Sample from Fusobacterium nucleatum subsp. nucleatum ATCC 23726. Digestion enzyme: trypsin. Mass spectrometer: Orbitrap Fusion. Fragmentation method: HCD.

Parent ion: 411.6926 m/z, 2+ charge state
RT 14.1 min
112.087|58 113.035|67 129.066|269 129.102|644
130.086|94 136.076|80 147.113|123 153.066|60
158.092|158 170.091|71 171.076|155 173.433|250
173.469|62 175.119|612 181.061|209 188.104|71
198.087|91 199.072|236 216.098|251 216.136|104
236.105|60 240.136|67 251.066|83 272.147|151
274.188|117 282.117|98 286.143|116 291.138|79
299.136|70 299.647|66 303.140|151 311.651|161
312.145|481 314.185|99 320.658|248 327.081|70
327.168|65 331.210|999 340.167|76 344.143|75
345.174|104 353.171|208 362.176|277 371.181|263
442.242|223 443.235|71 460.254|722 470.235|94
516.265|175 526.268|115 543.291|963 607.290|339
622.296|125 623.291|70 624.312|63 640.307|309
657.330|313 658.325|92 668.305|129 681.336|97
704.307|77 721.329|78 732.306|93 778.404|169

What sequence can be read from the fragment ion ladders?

A precursor at m/z 411.6926 with charge 2+ means a neutral mass of 821.371 Da.

From the C-terminus, the y series, with water plus one proton (19.018) as its origin:
y1 175.119: +156.101 = R
y2 274.188: +99.069 = V
y3 331.210: +57.022 = G
y4 460.254: +129.044 = E
y5 607.290: +147.036 = M(+15.99)
y6 721.329: +114.039 = N
Subtracting the last y ion from MH+: 101.05 = T

The assignment is TNM[+15.9949]EGVR, and calculation gives its mass as 821.370 Da.

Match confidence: almost certain, 99%
Annotation: 112.087 (Imm-R-NH3), 158.092 (y1-NH3), 175.119 (y1), 188.104 (a2), 198.087 (b2-H2O), 199.072 (b2-NH3), 216.098 (b2), 274.188 (y2), 286.143 (int(EGV)), 299.136 (b3-CH4SO), 314.185 (y3-NH3), 331.210 (y3), 442.242 (y4-H2O), 460.254 (y4), 543.291 (y5-CH4SO), 607.290 (y5), 657.330 (y6-CH4SO), 704.307 (y6-NH3), 721.329 (y6)